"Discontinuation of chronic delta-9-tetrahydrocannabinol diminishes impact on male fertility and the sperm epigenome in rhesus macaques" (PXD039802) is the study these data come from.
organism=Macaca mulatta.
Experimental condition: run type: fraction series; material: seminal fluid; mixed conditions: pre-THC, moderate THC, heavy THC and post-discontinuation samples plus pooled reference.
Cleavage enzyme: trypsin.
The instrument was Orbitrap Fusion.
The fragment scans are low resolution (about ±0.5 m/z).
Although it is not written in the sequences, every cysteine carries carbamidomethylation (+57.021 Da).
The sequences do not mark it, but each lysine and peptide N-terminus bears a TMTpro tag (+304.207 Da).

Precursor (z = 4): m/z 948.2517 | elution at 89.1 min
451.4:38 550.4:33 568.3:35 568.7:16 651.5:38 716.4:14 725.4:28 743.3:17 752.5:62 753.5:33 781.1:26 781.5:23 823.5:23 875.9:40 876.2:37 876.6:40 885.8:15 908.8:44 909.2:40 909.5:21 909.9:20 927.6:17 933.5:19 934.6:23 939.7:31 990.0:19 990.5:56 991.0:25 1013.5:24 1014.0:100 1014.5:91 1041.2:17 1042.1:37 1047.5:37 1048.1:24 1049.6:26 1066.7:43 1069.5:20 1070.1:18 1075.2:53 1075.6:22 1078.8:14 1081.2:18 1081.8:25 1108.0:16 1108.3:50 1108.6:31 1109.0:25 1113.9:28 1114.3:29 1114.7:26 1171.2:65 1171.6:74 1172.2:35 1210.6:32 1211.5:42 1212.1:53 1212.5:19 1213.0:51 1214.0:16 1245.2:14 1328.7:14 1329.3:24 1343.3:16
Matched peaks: 451.4 is y(1), 550.4 is y(2), 568.3 is b(6)(2+), 651.5 is y(3), 725.4 is y(10)(2+), 752.5 is y(4), 753.5 is y(4) M+1, 823.5 is y(5), 875.9 is b(16)(3+), 908.8 is b(17)(3+), 933.5 is y(6)-H2O, 934.6 is y(6)-NH3, 990.0 is b(19)(3+), 1047.5 is b(21)(3+), 1066.7 is y(7), 1081.2 is b(22)(3+), 1113.9 is b(13)(2+) or b(23)(3+), 1171.2 is b(14)(2+)
Putative IDs:
#1 WERPFDVEATKEEDFHVDQATTVK, 90%
Precursor error: -1.4 ppm | Matched intensity: 30% | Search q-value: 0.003 | Observed mass: 3788.978 Da | Order taken from the database: W1-D6, V7-D14, F15-H16, D18-Q19